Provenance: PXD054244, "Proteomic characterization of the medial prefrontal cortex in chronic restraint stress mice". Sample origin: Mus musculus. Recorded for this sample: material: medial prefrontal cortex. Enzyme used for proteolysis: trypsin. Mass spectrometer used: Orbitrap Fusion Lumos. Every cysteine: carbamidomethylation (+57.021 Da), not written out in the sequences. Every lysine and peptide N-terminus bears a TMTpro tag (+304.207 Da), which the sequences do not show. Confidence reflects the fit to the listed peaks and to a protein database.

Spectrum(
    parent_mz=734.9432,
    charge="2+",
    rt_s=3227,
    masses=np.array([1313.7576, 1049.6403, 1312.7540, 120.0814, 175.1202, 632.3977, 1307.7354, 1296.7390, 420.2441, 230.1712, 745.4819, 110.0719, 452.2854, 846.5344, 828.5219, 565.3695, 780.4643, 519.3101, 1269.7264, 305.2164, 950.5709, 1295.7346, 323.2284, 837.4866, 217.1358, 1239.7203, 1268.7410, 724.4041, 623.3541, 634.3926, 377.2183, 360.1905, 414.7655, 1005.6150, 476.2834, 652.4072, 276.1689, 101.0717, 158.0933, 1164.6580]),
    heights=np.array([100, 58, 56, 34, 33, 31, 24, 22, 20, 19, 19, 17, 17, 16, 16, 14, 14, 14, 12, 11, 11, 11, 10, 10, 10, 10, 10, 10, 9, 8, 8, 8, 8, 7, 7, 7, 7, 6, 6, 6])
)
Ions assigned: 175.1202 is y1 +R, 276.1689 is y2 +T, 377.2183 is y3 +T, 476.2834 is y4 +V, 623.3541 is y5 +F, 724.4041 is y6 +T, 837.4866 is y7 +L, 950.5709 is y8 +L, 1049.6403 is y9 +V, 420.2441 is b1 +D, 519.3101 is b2 +V, 632.3977 is b3 +L, 745.4819 is b4 +L, 846.5344 is b5 +T, 158.0933 is y1-NH3, 360.1905 is y3-NH3, 828.5219 is b5-H2O, 120.0814 is imm. F, 305.2164 is intact tag
First choice: DVLLTFVTTR - very strong
Modifications: only the fixed ones
Chemical formula: C61[13C]7H114N14[15N]2O19
Precursor error: +6.6 ppm
Protein match: Protein FAM234B (Fam234b, Q8BYI8)
Position in protein: 164-173
Measured neutral mass: 1467.872 Da